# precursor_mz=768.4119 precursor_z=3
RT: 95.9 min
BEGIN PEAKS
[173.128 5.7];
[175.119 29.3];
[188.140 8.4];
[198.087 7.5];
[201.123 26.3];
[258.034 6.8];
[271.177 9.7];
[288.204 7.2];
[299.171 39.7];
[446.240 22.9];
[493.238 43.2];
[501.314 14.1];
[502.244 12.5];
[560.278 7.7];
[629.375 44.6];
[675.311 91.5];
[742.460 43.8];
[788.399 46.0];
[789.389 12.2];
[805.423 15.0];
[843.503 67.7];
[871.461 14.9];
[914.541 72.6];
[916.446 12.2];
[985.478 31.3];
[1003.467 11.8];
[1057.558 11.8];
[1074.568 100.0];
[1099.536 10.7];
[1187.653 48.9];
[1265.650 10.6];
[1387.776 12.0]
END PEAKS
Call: [Carbamidomethyl]-IQFNDLQSLLC[Carbamidomethyl]ATLQNVLR
Certainty: 70%
Alternatives: none
Annotation:
BEGIN PEAKS
[173.128 5.7] = int SL-CO;
[175.119 29.3] = y1+;
[188.140 8.4] = unknown;
[198.087 7.5] = unknown;
[201.123 26.3] = int SL;
[258.034 6.8] = unknown;
[271.177 9.7] = a2+;
[288.204 7.2] = y2+;
[299.171 39.7] = b2+;
[446.240 22.9] = b3+;
[493.238 43.2] = unknown;
[501.314 14.1] = y4+;
[502.244 12.5] = unknown;
[560.278 7.7] = b4+;
[629.375 44.6] = y5+;
[675.311 91.5] = b5+;
[742.460 43.8] = y6+;
[788.399 46.0] = b6+;
[789.389 12.2] = unknown;
[805.423 15.0] = unknown;
[843.503 67.7] = y7+;
[871.461 14.9] = unknown;
[914.541 72.6] = y8+;
[916.446 12.2] = b7+;
[985.478 31.3] = b8-H2O+;
[1003.467 11.8] = b8+;
[1057.558 11.8] = y9-NH3+;
[1074.568 100.0] = y9+;
[1099.536 10.7] = b9-NH3+;
[1187.653 48.9] = y10+;
[1265.650 10.6] = unknown;
[1387.776 12.0] = y12+
END PEAKS

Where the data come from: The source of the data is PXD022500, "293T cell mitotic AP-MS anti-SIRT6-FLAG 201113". Sample source (organism): Homo sapiens. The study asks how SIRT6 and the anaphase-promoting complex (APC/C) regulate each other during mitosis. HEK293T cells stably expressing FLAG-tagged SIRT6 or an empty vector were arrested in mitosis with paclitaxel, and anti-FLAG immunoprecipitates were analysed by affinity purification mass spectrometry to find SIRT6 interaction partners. Sample details: strain: HEK293T; material: cells; treatment: paclitaxel (mitotic arrest); time: mitosis; medium: DMEM with 10% fetal bovine serum; extract: anti-FLAG immunoprecipitation, in-gel digest. Proteins were proteolysed with trypsin. How were the spectra acquired? On Q Exactive HF, using HCD.